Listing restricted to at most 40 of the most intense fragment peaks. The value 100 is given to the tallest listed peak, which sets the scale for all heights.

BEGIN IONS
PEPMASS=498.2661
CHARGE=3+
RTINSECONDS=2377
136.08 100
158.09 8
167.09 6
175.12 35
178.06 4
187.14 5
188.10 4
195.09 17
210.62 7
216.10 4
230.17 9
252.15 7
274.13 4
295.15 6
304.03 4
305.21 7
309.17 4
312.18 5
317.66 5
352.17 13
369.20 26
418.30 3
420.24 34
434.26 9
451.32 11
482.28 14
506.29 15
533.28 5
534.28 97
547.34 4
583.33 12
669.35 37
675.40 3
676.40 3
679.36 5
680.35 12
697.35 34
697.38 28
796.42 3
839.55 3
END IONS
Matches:
  (tmtpro)-DNYVNTIGHR, 99%
Formula: C58[13C]7H102N18[15N]2O20
Theoretical neutral mass: 1491.7755 Da
Precursor error: +0.7 ppm
Bonds covered: 9 of 9
Species: Rattus norvegicus
Labelled peaks: 175.12 -> y1 +R | 312.18 -> y2 +H | 369.20 -> y3 +G | 482.28 -> y4 +I | 583.33 -> y5 +T | 697.38 -> y6 +N | 420.24 -> b1 +(tmtpro)-D | 534.28 -> b2 +N | 697.35 -> b3 +Y | 796.42 -> b4 +V | 158.09 -> y1-NH3 | 295.15 -> y2-NH3 | 352.17 -> y3-NH3 | 679.36 -> y6-H2O | 680.35 -> y6-NH3 | 506.29 -> a2 | 669.35 -> a3 | 167.09 -> int GH-CO | 188.10 -> int NT-CO | 195.09 -> int GH | 216.10 -> int NT | 136.08 -> Imm-Y | 305.21 -> tag ion

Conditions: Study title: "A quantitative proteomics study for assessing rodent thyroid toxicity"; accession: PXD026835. The specimen is from Rattus norvegicus. The sample: strain: Wistar (RjHan:WI), male; material: liver; fraction: 1. Digestion enzyme: trypsin. The instrument was Q Exactive HF, and the fragmentation method was HCD.